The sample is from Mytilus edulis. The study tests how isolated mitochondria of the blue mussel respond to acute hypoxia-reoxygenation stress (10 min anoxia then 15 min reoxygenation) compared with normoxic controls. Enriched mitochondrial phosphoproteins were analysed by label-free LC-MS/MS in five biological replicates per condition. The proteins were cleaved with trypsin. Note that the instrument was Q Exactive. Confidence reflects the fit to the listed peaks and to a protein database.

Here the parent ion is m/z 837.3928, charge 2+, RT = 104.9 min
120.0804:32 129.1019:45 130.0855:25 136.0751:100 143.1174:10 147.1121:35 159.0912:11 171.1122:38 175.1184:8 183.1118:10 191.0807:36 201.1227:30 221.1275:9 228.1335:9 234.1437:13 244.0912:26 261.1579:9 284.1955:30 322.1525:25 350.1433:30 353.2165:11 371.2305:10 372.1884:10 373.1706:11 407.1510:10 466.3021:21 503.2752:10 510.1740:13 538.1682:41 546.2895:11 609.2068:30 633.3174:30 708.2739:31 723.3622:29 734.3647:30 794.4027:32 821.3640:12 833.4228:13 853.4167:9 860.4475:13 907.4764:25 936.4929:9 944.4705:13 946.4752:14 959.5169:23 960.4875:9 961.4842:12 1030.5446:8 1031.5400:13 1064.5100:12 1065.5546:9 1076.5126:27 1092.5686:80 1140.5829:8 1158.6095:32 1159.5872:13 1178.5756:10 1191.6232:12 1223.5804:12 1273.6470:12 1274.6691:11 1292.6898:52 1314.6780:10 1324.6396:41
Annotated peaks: y1 +K at 147.1121; y5 at 546.2895; y6 +S at 633.3174; y7 +T at 734.3647; y8 +V at 833.4228; y9 +Q at 961.4842; y10 +D at 1076.5126; y11 +F at 1223.5804; y12 +T at 1324.6396; b2 +YW at 350.1433; y1-H2O at 129.1019; y1-NH3 at 130.0855; y3-H2O at 372.1884; y3-NH3 at 373.1706; y9-NH3 at 944.4705; a2 at 322.1525; Imm-F at 120.0804; Imm-Y at 136.0751; Imm-W at 159.0912
Candidate peptides:
- YWTFDQVTSGVQDK [0.99]
PTMs: none
Theoretical neutral mass: 1672.7733 Da
Share of listed intensity explained: 37%
Cleavages seen: 9 of 13
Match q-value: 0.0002
Protein: Fascin (MEDL_43946, A0A8S3TBM3)
Protein positions: 317-330
Taxon: Mytilus edulis
Residues the ladder does not order: Y1-W2, G10-D13
Likely also present: AVLVTVGQLAGYDQIK (2+), giving b2 at 171.1122; b3 at 284.1955; y4 at 503.2752; y6 at 723.3622; y7 at 794.4027; y8 at 907.4764; y10 at 1092.5686; y11 at 1191.6232